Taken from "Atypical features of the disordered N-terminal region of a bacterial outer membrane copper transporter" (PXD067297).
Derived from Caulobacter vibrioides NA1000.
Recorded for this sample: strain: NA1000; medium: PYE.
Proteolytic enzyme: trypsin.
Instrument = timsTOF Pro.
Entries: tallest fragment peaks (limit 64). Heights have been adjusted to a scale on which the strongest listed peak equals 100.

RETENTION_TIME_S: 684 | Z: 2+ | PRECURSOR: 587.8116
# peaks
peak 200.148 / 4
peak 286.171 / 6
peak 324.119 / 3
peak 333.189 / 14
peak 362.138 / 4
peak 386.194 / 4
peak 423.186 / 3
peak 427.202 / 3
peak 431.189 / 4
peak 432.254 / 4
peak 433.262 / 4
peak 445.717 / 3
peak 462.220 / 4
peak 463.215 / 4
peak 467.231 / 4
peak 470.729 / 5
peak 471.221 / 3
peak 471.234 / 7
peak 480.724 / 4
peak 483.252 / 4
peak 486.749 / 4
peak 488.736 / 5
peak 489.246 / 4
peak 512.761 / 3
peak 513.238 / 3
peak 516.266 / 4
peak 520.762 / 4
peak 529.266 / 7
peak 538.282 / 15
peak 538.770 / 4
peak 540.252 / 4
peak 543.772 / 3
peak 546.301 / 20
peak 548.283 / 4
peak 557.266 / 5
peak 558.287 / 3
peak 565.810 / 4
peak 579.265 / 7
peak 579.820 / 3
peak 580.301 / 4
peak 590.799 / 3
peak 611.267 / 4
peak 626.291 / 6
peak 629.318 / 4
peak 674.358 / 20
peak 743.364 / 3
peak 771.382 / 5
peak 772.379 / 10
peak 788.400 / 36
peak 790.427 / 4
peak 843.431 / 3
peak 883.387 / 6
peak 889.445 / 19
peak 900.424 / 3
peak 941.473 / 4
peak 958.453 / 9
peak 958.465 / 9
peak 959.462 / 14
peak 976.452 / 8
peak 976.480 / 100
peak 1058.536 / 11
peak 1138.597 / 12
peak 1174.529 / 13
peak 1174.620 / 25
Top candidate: VVSTNQNVASR
Estimated confidence: firm
Also possible: none close
Mods: none; Chemical formula: C47H83N17O18; Explained intensity: 62%; Backbone bonds with an ion: 8 of 10; Measured neutral mass: 1173.609 Da; Order taken from the database: A9-R11
Assigned peaks: 286.171: b3, 333.189: y3, 386.194: y7-17^2+, 431.189: STNQ internal, 432.254: y4, 483.252: b5-18, 488.736: y9^2+, 529.266: y5-17, 538.282: y10^2+, 546.301: y5, 629.318: b6, 674.358: y6, 743.364: b7, 771.382: y7-17, 788.400: y7, 889.445: y8, 958.465: y9-18, 959.462: y9-17, 976.480: y9, 1058.536: y10-17, 1174.620: p